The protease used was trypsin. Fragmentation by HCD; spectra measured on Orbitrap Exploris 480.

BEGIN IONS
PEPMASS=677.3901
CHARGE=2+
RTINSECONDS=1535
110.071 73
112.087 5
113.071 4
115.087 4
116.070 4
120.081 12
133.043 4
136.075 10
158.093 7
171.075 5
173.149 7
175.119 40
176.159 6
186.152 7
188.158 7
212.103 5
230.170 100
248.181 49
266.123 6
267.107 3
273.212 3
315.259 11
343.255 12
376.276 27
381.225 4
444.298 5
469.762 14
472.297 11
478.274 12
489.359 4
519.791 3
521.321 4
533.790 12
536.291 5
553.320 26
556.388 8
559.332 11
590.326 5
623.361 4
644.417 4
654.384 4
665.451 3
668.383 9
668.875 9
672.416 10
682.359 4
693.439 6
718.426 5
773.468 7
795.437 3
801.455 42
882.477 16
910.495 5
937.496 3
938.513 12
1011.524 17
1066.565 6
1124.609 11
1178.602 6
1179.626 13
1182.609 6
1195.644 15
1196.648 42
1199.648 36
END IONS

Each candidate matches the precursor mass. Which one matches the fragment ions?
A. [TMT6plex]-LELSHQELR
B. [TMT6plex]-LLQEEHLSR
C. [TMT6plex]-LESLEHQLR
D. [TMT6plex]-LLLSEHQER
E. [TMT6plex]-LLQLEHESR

Option C. Count of matched b and y ions: 10 for A, 4 for B, 16 for C, 4 for D and 4 for E.

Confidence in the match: very high, 99%
Ion assignments:
Imm-H 110.071
Imm-R-NH3 112.087
y1-NH3 158.093
y1 175.119
whole tag 230.170
internal HQ 266.123
internal EH 267.107
a1 315.259
b1 343.255
a2 444.298
b6²⁺ 469.762
b2 472.297
b7²⁺ 533.790
y4-NH3 536.291
y4 553.320
b3 559.332
b8²⁺ 590.326
a4 644.417
parent-H2O²⁺ 668.383
parent-NH3²⁺ 668.875
b4 672.416
y5 682.359
y6 795.437
b5 801.455
y7 882.477
b6 938.513
y8 1011.524
b7 1066.565